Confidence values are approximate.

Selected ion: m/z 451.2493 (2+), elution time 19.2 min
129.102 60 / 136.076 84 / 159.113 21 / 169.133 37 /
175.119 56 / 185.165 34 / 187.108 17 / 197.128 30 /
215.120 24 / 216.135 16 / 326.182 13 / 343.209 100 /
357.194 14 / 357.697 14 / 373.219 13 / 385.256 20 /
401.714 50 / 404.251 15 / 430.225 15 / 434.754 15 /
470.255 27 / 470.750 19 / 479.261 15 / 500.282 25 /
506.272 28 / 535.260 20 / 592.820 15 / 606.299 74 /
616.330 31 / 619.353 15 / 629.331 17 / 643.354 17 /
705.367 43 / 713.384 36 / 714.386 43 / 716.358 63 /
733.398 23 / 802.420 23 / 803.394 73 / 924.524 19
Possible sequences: {"VPVAWSSR": 0.99}
Calculated mass: 900.4818 Da
Bond coverage: 5 of 7
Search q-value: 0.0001
Protein's organism: Akkermansia muciniphila
Precursor neutral mass: 900.484 Da
Order taken from the database: W5-S7
Fragment matches: y1 +R 175.12; y4 +WSS 535.26; y5 +A 606.30; y6 +V 705.37; y7 +P 802.42; y7++ 401.71; b2 +VP 197.13; a2 169.13; internal-VAW 357.19

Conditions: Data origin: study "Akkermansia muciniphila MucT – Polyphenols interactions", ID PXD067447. Sample organism: Akkermansia muciniphila ATCC BAA-835. Sample details: strain: MucT (ATCC BAA-835); material: cells; medium: basal medium; treatment: vehicle control; time: 12 h. Enzyme: trypsin. Fragmentation was carried out by HCD, with Orbitrap Exploris 480 as the instrument.